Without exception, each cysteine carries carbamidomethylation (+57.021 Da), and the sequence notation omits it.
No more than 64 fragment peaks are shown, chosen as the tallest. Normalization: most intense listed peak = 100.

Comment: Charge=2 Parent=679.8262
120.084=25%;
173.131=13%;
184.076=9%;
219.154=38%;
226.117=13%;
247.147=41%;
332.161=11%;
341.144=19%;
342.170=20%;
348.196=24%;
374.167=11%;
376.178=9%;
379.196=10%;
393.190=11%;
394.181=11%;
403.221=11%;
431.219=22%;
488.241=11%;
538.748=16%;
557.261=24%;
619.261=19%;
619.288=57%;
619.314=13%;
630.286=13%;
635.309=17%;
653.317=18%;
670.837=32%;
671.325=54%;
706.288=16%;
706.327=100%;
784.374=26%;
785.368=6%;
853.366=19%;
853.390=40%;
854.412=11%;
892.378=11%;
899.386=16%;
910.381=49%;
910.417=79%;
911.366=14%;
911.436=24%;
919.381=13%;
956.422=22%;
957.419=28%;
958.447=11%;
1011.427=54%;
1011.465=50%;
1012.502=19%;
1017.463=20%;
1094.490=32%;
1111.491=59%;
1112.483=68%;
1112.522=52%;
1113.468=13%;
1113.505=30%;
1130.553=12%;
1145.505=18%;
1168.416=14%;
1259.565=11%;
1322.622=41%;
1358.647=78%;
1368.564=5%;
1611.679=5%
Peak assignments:
619.288: y5
706.327: y6 +S
853.390: y7 +F
910.417: y8 +G
1011.465: y9 +T
1112.522: y10 +T
1259.565: y11 +F
630.286: y11++
247.147: b2 +VF
348.196: b3 +T
653.317: b6 +TGF
374.167: y3-NH3
1094.490: y10-H2O
488.241: b5-H2O
635.309: b6-H2O
219.154: a2
670.837: prec-H2O++
671.325: prec-NH3++
1358.647: prec
332.161: internal FSP
120.084: F immonium
Proposed sequence: VFTTGFSPMSER
Probability correct: 99%
Next best: none found
Elemental formula: C60H91N15O19S
Bonds covered: 7 of 11
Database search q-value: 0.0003
Protein: Coronin (D915_002929, A0A4E0RC47)
Position in protein: 234-245
Protein's organism: Fasciola hepatica
Residues whose order the peaks leave open: P8-R12

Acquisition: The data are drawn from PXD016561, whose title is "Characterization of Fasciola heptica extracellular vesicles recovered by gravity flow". The specimen is from Fasciola hepatica. Recorded for this sample: material: extracellular vesicles from excretory-secretory products; time: adult stage, 5 h culture; extract: gravity flow dialysis isolation. The protease here was trypsin.